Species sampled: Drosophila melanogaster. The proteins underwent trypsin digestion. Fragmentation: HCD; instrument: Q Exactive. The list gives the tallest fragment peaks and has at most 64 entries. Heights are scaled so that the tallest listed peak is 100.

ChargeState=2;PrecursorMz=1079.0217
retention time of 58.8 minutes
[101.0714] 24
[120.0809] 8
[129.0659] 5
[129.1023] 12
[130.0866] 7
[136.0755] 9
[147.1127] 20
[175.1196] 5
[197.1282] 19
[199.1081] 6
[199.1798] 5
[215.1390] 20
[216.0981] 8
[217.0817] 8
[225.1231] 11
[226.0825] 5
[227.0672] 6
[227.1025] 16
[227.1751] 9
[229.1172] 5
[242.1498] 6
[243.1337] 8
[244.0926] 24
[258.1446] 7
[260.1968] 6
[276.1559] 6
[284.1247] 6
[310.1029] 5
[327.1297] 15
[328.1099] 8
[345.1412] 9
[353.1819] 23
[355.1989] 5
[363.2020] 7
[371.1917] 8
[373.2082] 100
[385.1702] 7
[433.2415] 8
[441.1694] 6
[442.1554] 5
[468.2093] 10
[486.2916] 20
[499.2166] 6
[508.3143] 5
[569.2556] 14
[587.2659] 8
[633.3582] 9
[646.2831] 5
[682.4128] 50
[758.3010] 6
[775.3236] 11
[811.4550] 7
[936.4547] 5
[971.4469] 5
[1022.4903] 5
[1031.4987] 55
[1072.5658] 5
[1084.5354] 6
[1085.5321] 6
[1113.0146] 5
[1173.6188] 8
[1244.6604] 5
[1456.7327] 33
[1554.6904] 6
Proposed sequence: EIQDTNPDATNFEPVLPEK, probability 99%
Mods: none
Formula: C94H145N23O35
Precursor error: +0.7 ppm
Source protein: Uncharacterized protein, isoform B (Dmel\CG9915, A8JV07)
Position in protein: 36-54
Precursor neutral mass: 2156.029 Da
Fragment matches: 101.0714 (imm Q); 120.0809 (imm F); 129.1023 (y1-H2O); 130.0866 (y1-NH3); 147.1127 (y1); 197.1282 (internal-PV); 199.1081 (internal-EP-CO); 215.1390 (a2); 216.0981 (internal-TN); 217.0817 (internal-DT); 225.1231 (b2-H2O); 227.1025 (internal-EP); 242.1498 (internal-IQ); 243.1337 (b2); 244.0926 (internal-QD); 258.1446 (y2-H2O); 276.1559 (y2); 284.1247 (internal-PDA); 327.1297 (internal-NPD); 345.1412 (internal-QDT); 353.1819 (b3-H2O); 355.1989 (y3-H2O); 371.1917 (b3); 373.2082 (y3); 385.1702 (internal-PDAT); 468.2093 (b4-H2O); 486.2916 (y4); 499.2166 (internal-PDATN); 569.2556 (b5-H2O); 587.2659 (b5); 646.2831 (internal-PDATNF); 682.4128 (y6); 811.4550 (y7); 1072.5658 (y9); 1173.6188 (y10); 1244.6604 (y11); 1456.7327 (y13)